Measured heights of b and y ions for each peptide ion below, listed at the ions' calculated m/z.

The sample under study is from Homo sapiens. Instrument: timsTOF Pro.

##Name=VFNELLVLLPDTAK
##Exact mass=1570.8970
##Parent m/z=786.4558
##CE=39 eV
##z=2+
m/z	intensità	assegnazione
247.144	55	b2
319.198	30	y3
361.187	44	b3
434.225	31	y4
490.230	48	b4
531.277	100	y5
603.314	21	b5
644.361	46	y6
716.398	17	b6
757.445	45	y7
815.466	11	b7
856.514	65	y8
928.550	5	b8
969.598	44	y9
1082.682	10	y10
1211.725	19	y11
1325.767	21	y12

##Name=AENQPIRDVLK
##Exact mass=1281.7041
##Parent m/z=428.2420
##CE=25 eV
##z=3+
m/z	intensità	assegnazione
260.197	6	y2
315.700	51	y5^2
359.265	28	y3
420.769	46	y7^2
474.292	37	y4
541.819	42	y9^2
606.341	37	y10^2
630.393	39	y5
743.477	13	y6
840.530	100	y7
968.589	14	y8

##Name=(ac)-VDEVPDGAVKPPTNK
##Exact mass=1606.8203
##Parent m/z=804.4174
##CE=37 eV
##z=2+
m/z	intensità	assegnazione
257.113	10	b2
386.156	100	b3
459.256	49	y4
485.224	11	b4
556.309	61	y5
582.277	60	b5
684.404	20	y6
783.472	53	y7
854.509	22	y8
911.531	50	y9
1026.558	12	y10
1123.611	21	y11

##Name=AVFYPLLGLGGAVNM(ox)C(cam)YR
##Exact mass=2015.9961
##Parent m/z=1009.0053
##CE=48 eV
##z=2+
m/z	intensità	assegnazione
318.181	100	b3
338.182	31	y2
481.245	31	b4
498.213	14	y3
578.297	25	b5
645.248	29	y4
691.381	38	b6
759.291	28	y5
804.465	11	b7
858.360	26	y6
861.487	14	b8
929.397	6	y7
974.571	19	b9
986.418	15	y8
1031.592	6	b10
1043.440	25	y9
1156.524	31	y10
1213.545	34	y11
1439.713	31	y13
1536.766	16	y14

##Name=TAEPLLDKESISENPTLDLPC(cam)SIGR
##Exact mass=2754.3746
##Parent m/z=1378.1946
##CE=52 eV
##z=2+
m/z	intensità	assegnazione
512.271	49	b5
625.356	10	b6
689.340	100	y6
740.383	43	b7
802.424	52	y7
868.477	24	b8
917.451	46	y8
997.520	43	b9
1084.552	52	b10
1228.635	46	y11
1284.668	21	b12
1342.678	21	y12
1413.711	46	b13
1527.754	60	b14
1558.753	29	y14
1671.837	11	y15